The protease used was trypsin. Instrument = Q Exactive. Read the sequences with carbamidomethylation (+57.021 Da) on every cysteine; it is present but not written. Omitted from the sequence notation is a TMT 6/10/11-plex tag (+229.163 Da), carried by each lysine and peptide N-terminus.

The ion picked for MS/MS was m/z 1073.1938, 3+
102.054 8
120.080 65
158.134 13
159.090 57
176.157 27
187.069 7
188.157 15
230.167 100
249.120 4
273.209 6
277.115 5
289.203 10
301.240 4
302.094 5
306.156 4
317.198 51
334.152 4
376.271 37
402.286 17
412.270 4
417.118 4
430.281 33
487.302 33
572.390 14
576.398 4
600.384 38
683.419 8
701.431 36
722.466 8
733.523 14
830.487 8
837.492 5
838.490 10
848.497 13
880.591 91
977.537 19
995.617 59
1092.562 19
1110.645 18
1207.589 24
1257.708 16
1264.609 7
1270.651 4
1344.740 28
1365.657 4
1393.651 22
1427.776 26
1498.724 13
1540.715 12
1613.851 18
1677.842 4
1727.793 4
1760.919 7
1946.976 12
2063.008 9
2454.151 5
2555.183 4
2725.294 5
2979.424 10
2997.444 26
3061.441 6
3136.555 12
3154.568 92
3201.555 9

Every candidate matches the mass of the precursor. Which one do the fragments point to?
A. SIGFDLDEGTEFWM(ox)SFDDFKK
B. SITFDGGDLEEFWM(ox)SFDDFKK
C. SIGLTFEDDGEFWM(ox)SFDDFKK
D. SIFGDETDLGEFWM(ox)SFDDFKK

C fits best. Tally of matched b and y ions: 14 for A, 13 for B, 20 for C and 14 for D.

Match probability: 99%
Explained peaks: imm(E) at 102.054; imm(F) at 120.080; imm(W) at 159.090; int(GE) at 187.069; whole tag at 230.167; int(TF) at 249.120; int(FE) at 277.115; a1 at 289.203; int(DGE) at 302.094; int(FW-CO) at 306.156; b1 at 317.198; int(FW) at 334.152; y1 at 376.271; a2 at 402.286; b2-H2O at 412.270; int(EDDG) at 417.118; b2 at 430.281; b3 at 487.302; a4 at 572.390; b4 at 600.384; b5-H2O at 683.419; b5 at 701.431; y2 at 733.523; b6-H2O at 830.487; b6 at 848.497; y3 at 880.591; b7 at 977.537; y4 at 995.617; b8 at 1092.562; y5 at 1110.645; b9 at 1207.589; y6 at 1257.708; b10 at 1264.609; y7 at 1344.740; a11 at 1365.657; b11 at 1393.651; y8-CH4SO at 1427.776; b12 at 1540.715; y9-CH4SO at 1613.851; y9 at 1677.842; y10-CH4SO at 1760.919; y12-CH4SO at 1946.976